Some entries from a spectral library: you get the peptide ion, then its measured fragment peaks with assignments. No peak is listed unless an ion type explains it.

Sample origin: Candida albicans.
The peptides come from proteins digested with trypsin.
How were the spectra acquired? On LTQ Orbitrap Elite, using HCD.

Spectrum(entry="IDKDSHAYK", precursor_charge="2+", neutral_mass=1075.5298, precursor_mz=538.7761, peaks={110.072: (29, "imm H"), 129.103: (100, "y1-H2O"), 130.087: (28, "y1-NH3"), 136.076: (23, "imm Y"), 147.114: (45, "y1"), 201.125: (16, "a2"), 229.119: (8, "b2"), 296.136: (7, "internal SHA"), 310.177: (14, "y2"), 340.127: (8, "internal DSH"), 381.215: (7, "y3"), 411.163: (13, "internal DSHA"), 416.205: (7, "y7-NH3^2"), 424.719: (16, "y7^2"), 482.233: (21, "y8^2"), 605.308: (14, "y5"), 702.330: (8, "y6-H2O"), 720.335: (22, "y6"), 767.374: (6, "b7"), 848.431: (13, "y7"), 963.458: (25, "y8")})
Confidence: 0.99